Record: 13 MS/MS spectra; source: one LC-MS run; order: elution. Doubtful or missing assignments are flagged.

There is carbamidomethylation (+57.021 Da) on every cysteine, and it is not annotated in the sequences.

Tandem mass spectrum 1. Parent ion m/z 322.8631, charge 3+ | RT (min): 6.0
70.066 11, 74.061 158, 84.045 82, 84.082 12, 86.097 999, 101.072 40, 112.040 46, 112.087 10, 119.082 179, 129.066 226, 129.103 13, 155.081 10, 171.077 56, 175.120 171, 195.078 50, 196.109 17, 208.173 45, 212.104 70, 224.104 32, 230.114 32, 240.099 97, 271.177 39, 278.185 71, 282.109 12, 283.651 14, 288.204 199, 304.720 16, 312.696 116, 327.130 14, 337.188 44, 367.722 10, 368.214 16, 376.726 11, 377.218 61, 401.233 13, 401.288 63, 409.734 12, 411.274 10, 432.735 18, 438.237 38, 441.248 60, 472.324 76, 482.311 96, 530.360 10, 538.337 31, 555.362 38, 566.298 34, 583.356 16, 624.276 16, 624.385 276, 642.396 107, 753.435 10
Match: (pyro)-QQGGVILLR
Estimated probability: 45%
Fragment annotation: a1 at 84.045, imm L/I at 86.097, imm Q at 101.072, b1 at 112.040, imm R-NH3 at 112.087, y1 at 175.120, a2 at 212.104, b2 at 240.099, y2-NH3 at 271.177, y2 at 288.204, y3 at 401.288, b6 at 566.298

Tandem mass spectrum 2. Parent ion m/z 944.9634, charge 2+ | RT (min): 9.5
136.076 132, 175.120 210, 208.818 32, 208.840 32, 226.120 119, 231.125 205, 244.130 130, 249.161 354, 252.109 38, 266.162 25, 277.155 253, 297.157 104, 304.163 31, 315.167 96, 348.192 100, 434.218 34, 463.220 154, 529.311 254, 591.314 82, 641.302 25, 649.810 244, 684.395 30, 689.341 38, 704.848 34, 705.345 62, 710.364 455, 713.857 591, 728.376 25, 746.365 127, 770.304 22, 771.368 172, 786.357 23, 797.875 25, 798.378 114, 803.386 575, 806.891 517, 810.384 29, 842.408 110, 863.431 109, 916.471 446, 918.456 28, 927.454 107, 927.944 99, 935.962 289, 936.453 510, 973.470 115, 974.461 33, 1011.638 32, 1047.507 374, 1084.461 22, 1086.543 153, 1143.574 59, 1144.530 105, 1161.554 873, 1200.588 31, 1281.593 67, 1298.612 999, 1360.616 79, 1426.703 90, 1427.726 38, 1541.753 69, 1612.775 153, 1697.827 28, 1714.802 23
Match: YIADKHNMLGGCPKER
Estimated probability: 99%
Mods: only the fixed ones
Calculated monoisotopic mass: 1887.9084 Da
Explained intensity: 89%
Bond coverage: 14 of 15
Protein's organism: Schistosoma japonicum
Residues whose order the peaks leave open: P13-K14
Fragment annotation: imm Y at 136.076, y1 at 175.120, internal DK at 244.130, a2 at 249.161, internal HN at 252.109, internal KH at 266.162, b2 at 277.155, y2 at 304.163, internal ADK at 315.167, b3 at 348.192, b4 at 463.220, y4 at 529.311, b5 at 591.314, y11-NH3^2 at 641.302, y11^2 at 649.810, y5 at 689.341, y12-H2O^2 at 704.848, y12-NH3^2 at 705.345, b6-H2O at 710.364, y12^2 at 713.857, b6 at 728.376, y6 at 746.365, y13^2 at 771.368, y7-NH3 at 786.357, y14-NH3^2 at 798.378, y7 at 803.386, y14^2 at 806.891, b7 at 842.408, y15^2 at 863.431, y8 at 916.471, precursor-H2O^2 at 935.962, precursor-NH3^2 at 936.453, y9 at 1047.507, b9 at 1086.543, b10 at 1143.574, y10-NH3 at 1144.530, y10 at 1161.554, b11 at 1200.588, y11-NH3 at 1281.593, y11 at 1298.612, b12 at 1360.616, y12 at 1426.703, y14 at 1612.775, b15 at 1714.802

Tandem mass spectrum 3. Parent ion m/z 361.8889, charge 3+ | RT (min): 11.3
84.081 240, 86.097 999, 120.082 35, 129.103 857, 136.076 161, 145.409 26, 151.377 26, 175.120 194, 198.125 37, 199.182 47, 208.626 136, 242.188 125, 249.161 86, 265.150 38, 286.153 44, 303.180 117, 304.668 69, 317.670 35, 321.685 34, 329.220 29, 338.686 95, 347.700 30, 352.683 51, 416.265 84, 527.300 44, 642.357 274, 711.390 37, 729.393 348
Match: ILKSPEIQR
Estimated probability: 90%
Mods: none
Calculated monoisotopic mass: 1082.6448 Da
Explained intensity: 61%
Bond coverage: 5 of 8
Protein's organism: Homo sapiens
Residues whose order the peaks leave open: I1-K3, P5-E6
Fragment annotation: imm K-NH3 at 84.081, imm L/I at 86.097, y1 at 175.120, a2 at 199.182, internal LK at 242.188, y2-NH3 at 286.153, y2 at 303.180, y5^2 at 321.685, internal LKS at 329.220, y3 at 416.265, y4-H2O at 527.300, y5 at 642.357, y6-H2O at 711.390, y6 at 729.393

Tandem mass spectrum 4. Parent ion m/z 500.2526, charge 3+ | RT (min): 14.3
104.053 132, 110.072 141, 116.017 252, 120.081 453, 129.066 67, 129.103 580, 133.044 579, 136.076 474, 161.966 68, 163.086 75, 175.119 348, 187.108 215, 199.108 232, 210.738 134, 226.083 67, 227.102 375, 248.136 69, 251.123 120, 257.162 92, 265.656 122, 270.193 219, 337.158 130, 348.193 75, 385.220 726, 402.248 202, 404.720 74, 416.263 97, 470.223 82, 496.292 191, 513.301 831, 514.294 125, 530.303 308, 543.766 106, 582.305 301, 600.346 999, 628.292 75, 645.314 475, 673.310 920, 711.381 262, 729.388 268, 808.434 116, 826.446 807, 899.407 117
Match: RLDQCPESPLQR
Estimated probability: 99%
Mods: only the fixed ones
Calculated monoisotopic mass: 1497.7358 Da
Explained intensity: 59%
Bond coverage: 8 of 11
Protein's organism: Homo sapiens
Residues whose order the peaks leave open: R1-L2, Q4-C5, L10-Q11
Fragment annotation: imm C(cam) at 133.044, y1 at 175.119, internal PE-CO at 199.108, internal PE at 227.102, b4-H2O^2 at 248.136, y4^2 at 257.162, b2 at 270.193, b5^2 at 337.158, b3 at 385.220, y7-H2O^2 at 404.720, y3 at 416.263, y4-NH3 at 496.292, y5 at 600.346, a5 at 645.314, b5 at 673.310, y6-H2O at 711.381, y6 at 729.388, y7-H2O at 808.434, y7 at 826.446, b7 at 899.407

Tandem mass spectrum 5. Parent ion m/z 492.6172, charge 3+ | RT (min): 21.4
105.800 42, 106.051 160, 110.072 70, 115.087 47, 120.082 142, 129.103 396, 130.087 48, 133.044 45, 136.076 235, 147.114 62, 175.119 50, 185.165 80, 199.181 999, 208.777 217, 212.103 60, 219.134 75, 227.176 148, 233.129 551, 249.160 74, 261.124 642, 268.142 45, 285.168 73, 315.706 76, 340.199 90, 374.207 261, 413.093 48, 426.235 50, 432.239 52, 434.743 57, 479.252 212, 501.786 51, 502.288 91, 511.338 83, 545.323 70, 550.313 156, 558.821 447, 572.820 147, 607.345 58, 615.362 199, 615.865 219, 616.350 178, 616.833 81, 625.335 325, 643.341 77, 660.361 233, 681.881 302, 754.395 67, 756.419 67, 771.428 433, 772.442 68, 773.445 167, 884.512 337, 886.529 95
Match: LLQRFPNKPYLS
Estimated probability: 90%
Mods: none
Calculated monoisotopic mass: 1474.8296 Da
Explained intensity: 36%
Bond coverage: 7 of 11
Protein's organism: Homo sapiens
Residues whose order the peaks leave open: Q3-R4, F5-N7, P9-Y10
Fragment annotation: y1 at 106.051, imm F at 120.082, imm Y at 136.076, a2 at 199.181, y2 at 219.134, b2 at 227.176, internal PNK at 340.199, internal PYL at 374.207, internal QRF at 432.239, y4 at 479.252, b4 at 511.338, internal LQRF at 545.323, y5 at 607.345, y10-NH3^2 at 616.833, y10^2 at 625.335, y11^2 at 681.881

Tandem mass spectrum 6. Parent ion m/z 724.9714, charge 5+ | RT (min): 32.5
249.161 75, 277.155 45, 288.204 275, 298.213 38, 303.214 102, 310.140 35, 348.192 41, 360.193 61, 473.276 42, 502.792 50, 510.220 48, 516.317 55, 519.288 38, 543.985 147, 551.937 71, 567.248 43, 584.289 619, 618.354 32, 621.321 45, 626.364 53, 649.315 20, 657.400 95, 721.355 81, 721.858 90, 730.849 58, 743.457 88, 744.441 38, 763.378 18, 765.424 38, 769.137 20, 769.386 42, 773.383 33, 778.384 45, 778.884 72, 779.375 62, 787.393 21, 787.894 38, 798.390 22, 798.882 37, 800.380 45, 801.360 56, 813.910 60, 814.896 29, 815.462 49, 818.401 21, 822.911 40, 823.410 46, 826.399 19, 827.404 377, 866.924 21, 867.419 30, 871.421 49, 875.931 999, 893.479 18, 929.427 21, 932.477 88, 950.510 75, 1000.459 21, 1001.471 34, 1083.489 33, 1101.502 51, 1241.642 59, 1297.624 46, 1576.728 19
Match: ATKSPEEGAETPVYLALLPPDAEGPHGQFVSEKR
Estimated probability: 99%
Mods: none
Calculated monoisotopic mass: 3619.8158 Da
Explained intensity: 76%
Bond coverage: 20 of 33
Protein's organism: Homo sapiens
Residues whose order the peaks leave open: A1-G8, P12-V13, A22-E23, G24-H26, S31-E32, K33-R34
Fragment annotation: internal YL-CO at 249.161, internal YL at 277.155, internal LAL at 298.213, y2 at 303.214, internal PPD at 310.140, internal YLA at 348.192, internal PVY at 360.193, internal PVYL at 473.276, internal PPDAE at 510.220, y4 at 519.288, y15^3 at 551.937, y16^3 at 584.289, y5 at 618.354, y11^2 at 621.321, b13^2 at 649.315, internal PVYLAL at 657.400, y13^2 at 721.355, y13^2+i at 721.858, b14^2 at 730.849, y6 at 765.424, b15-H2O^2 at 778.384, y14^2 at 778.884, b15^2 at 787.393, b15^2+i at 787.894, b8 at 800.380, b16-H2O^2 at 813.910, y15-H2O^2 at 818.401, b16^2 at 822.911, b16^2+i at 823.410, y15^2 at 827.404, y16-H2O^2 at 866.924, y16-NH3^2 at 867.419, b9 at 871.421, y16^2 at 875.931, y7 at 893.479, y17^2 at 932.477, y8 at 950.510, b10 at 1000.459, b11-H2O at 1083.489, b11 at 1101.502, y11 at 1241.642, b13 at 1297.624

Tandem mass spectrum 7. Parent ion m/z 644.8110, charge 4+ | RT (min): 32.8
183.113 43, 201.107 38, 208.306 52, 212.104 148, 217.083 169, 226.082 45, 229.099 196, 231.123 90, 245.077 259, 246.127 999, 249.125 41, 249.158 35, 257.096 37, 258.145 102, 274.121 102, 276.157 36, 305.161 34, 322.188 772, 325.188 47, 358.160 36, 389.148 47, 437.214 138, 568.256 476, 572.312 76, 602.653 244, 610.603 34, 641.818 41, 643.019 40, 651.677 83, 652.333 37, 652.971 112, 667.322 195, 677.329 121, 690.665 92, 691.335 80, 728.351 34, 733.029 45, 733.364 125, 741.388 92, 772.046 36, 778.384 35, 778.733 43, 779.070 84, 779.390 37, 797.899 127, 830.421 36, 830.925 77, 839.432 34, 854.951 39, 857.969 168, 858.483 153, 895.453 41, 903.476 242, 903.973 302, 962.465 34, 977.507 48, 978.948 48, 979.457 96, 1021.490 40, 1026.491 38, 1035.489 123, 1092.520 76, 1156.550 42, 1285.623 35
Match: unknown

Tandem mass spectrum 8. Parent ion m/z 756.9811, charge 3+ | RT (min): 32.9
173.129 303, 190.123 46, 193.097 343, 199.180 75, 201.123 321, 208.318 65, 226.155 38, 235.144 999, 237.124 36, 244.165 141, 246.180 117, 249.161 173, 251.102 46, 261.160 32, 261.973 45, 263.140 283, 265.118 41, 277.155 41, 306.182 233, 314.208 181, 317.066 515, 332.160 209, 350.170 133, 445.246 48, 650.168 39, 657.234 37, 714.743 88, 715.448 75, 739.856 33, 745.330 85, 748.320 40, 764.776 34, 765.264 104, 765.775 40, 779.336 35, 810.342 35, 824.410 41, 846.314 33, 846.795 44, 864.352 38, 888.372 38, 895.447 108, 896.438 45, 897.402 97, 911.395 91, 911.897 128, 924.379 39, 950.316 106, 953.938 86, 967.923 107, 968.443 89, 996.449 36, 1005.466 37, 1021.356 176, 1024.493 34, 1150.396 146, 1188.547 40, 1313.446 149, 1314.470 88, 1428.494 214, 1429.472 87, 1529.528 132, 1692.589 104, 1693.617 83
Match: CEDTWSGCIM(ox)GDTGYYLPK
Estimated probability: 60%
Fragment annotation: y2-H2O at 226.155, y2 at 244.165, y7-NH3 at 824.410, y9-NH3 at 996.449, b11 at 1313.446, b12 at 1428.494, b13 at 1529.528

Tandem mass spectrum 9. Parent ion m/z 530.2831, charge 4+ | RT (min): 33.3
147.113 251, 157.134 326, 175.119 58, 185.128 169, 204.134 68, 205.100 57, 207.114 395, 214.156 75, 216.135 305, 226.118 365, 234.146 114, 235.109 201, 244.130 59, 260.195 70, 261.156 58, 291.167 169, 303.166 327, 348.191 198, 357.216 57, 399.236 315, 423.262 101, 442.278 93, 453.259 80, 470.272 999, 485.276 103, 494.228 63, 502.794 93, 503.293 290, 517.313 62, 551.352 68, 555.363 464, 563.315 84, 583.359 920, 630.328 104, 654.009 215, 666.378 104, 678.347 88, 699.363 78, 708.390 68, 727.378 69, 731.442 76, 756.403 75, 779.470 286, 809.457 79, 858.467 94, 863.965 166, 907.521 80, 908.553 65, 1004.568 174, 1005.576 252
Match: no confident match
Several fragments fit a peptide of similar m/z: RIEAIPQIDKYLK (3+, m/z 529.65): y1 at 147.113, y2 at 260.195, b3 at 399.236, y3 at 423.262, b4 at 470.272, y4 at 551.352, b5 at 583.359, y5 at 666.378, y6 at 779.470, y7 at 907.521

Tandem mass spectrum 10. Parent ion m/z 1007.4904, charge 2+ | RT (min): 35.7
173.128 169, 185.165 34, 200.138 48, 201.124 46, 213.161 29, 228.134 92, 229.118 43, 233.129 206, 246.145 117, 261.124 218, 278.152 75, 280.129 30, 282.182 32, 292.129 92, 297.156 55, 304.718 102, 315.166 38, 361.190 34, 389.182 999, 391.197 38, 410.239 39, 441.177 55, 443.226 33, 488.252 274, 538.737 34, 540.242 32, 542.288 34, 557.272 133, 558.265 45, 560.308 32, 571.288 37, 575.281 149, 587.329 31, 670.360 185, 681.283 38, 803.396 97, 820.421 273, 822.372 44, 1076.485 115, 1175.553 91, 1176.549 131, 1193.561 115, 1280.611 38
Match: not identified

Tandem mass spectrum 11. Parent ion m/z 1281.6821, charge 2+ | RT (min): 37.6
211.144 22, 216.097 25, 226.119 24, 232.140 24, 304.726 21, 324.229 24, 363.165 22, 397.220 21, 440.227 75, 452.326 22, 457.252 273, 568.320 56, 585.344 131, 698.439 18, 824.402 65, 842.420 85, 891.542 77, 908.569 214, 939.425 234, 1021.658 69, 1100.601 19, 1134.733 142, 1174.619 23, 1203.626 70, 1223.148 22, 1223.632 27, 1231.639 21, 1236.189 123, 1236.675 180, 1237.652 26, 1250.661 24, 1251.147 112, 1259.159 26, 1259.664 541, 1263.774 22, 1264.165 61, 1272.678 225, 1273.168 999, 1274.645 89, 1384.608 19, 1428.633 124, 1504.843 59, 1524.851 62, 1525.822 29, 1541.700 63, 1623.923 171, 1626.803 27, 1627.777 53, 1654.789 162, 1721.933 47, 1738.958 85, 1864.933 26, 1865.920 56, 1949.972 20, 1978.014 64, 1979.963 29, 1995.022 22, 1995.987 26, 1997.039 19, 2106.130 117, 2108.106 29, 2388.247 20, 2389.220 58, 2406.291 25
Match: TNFFGTRDVCTELLPLIKPQGR
Estimated probability: 99%
Mods: only the fixed ones
Calculated monoisotopic mass: 2561.3424 Da
Explained intensity: 66%
Bond coverage: 14 of 21
Protein's organism: Homo sapiens
Residues whose order the peaks leave open: T1-N2, F4-R7, C10-T11, P15-L16, P19-Q20
Fragment annotation: internal LP at 211.144, b2 at 216.097, internal PQ at 226.119, y2 at 232.140, internal LLP at 324.229, b3 at 363.165, y4-NH3 at 440.227, internal PLIK at 452.326, y4 at 457.252, y5-NH3 at 568.320, y5 at 585.344, y6 at 698.439, b7 at 824.402, y8-NH3 at 891.542, y8 at 908.569, b8 at 939.425, y9 at 1021.658, y19^2 at 1100.601, y10 at 1134.733, y11 at 1263.774, precursor-H2O^2 at 1272.678, precursor-NH3^2 at 1273.168, b12 at 1428.633, y13 at 1524.851, b13 at 1541.700, y14 at 1623.923, a14 at 1626.803, b14 at 1654.789, y15-NH3 at 1721.933, y15 at 1738.958, b16 at 1864.933, b17 at 1978.014, b18 at 2106.130, b21 at 2388.247

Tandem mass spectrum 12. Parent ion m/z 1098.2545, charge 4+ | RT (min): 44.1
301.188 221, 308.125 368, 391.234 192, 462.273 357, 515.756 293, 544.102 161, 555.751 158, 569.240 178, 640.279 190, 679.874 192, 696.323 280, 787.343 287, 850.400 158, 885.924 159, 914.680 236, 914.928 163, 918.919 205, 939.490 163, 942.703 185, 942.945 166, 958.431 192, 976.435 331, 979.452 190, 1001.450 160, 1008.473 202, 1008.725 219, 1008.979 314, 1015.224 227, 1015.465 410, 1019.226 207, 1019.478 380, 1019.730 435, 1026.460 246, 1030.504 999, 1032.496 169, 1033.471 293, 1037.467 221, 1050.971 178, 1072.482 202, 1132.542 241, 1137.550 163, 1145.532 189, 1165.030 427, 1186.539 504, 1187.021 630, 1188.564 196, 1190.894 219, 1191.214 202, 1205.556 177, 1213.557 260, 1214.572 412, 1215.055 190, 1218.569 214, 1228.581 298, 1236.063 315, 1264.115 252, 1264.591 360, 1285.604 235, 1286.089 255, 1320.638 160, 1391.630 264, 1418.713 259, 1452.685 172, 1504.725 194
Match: unidentified

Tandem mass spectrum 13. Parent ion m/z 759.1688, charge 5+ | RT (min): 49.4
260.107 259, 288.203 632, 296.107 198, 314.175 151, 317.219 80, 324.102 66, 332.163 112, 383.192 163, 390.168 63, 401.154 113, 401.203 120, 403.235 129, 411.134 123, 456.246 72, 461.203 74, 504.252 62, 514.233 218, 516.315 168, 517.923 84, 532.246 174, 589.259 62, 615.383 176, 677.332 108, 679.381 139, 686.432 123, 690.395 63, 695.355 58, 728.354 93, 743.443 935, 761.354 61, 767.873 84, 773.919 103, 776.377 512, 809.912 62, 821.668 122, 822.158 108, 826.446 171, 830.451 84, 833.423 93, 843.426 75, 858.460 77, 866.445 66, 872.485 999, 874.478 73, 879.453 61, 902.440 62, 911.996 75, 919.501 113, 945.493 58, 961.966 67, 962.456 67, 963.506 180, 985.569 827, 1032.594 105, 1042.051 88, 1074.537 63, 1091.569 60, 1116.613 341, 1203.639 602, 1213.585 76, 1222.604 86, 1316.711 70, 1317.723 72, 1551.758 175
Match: VCYSPDFEKLKPEYLEELPTMMQHFSQFLGK
Estimated probability: 90%
Mods: only the fixed ones
Calculated monoisotopic mass: 3790.8085 Da
Explained intensity: 20%
Bond coverage: 10 of 30
Protein's organism: Homo sapiens
Residues whose order the peaks leave open: V1-C2, Y3-L15, E16-L18, P19-T20, S26-F28, L29-K31
Fragment annotation: b2 at 260.107, y3 at 317.219, y13^3 at 517.923, y11^2 at 677.332, y6 at 679.381, y13-NH3^2 at 767.873, y13^2 at 776.377, y7 at 826.446, y8-H2O at 945.493, y16^2 at 961.966, y8 at 963.506, y9-NH3 at 1074.537, y9 at 1091.569, y10 at 1222.604, y13 at 1551.758
Probable co-eluting peptide: AEISMLEGAVLDIR (2+, m/z 758.91): y2 at 288.203, b3 at 314.175, b4 at 401.203, y3 at 403.235, y4 at 516.315, b5 at 532.246, y5 at 615.383, y7 at 743.443, y8 at 872.485, y9 at 985.569, y10 at 1116.613, y11 at 1203.639

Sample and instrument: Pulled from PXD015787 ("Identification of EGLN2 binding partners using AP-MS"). Organism: Homo sapiens. Proteolysis was carried out with trypsin. The fragmentation method was HCD, and the measurements were made on Q Exactive.